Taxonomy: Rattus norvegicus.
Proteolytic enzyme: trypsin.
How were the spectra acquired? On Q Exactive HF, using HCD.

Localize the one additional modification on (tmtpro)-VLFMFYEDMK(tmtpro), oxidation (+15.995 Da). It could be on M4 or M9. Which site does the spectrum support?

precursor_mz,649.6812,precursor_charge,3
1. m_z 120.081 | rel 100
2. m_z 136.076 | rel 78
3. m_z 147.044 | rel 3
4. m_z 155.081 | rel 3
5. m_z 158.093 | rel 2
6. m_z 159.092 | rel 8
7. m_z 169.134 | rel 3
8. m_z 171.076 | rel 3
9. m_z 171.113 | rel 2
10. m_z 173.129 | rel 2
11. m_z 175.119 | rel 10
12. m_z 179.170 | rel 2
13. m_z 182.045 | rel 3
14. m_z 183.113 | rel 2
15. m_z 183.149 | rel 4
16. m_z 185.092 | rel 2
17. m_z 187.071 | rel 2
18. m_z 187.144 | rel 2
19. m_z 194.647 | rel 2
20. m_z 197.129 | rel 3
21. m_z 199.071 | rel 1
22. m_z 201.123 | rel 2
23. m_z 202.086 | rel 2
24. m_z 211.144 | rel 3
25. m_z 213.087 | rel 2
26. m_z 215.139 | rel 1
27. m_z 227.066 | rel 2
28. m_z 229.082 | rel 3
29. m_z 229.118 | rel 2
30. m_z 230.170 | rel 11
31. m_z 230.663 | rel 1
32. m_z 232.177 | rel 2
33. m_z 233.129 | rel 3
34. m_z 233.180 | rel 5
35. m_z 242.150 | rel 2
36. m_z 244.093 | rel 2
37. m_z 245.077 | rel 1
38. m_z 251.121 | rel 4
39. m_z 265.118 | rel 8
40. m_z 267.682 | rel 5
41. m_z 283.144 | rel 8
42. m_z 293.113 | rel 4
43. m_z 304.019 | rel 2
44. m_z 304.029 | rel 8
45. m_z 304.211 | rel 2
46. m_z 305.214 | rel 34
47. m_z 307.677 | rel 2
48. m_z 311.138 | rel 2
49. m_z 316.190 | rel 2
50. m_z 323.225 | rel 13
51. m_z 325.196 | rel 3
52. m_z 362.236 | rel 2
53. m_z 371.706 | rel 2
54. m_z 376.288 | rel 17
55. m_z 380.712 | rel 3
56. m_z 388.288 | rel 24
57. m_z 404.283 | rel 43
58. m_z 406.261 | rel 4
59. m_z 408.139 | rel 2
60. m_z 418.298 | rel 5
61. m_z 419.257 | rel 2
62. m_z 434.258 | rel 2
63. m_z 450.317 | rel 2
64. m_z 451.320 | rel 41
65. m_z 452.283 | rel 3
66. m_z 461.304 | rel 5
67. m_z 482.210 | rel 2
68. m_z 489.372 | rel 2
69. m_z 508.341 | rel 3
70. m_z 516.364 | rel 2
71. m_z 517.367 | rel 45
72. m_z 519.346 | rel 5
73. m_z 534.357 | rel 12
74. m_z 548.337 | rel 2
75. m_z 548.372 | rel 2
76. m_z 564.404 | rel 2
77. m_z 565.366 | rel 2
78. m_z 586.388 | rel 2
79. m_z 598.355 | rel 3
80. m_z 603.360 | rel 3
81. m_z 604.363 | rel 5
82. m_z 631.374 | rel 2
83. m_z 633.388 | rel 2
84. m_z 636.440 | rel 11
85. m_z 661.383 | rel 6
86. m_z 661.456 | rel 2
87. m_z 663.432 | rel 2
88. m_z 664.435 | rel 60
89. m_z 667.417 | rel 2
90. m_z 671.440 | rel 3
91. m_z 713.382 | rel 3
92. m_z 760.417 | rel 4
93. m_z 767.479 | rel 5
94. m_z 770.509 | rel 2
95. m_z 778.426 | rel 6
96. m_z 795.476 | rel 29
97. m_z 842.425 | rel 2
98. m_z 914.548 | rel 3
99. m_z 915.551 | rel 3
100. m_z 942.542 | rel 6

The fragment evidence, y2 at 598.355, b4 at 795.476 and b5 at 942.542, agrees with M9 but not with M4. site: M9 | peptide: (tmtpro)-VLFMFYEDM(ox)K(tmtpro).

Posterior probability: 0.99
Labelled peaks: 120.081 imm. F, 136.076 imm. Y, 664.435 b3, 517.367 b2, 404.283 b1, 451.320 y1, 305.214 tag ion, 795.476 b4, 376.288 a1, 534.357 y2-64, 636.440 a3, 265.118 int YE-28, 283.144 int FY-28, 778.426 y4-64, 942.542 b5, 767.479 a4, 293.113 int YE, 598.355 y2, 915.551 a5+i, 914.548 a5, 713.382 y3, 489.372 a2, 408.139 int YED, 311.138 int FY, 227.066 int ED-18, 842.425 y4, 245.077 int ED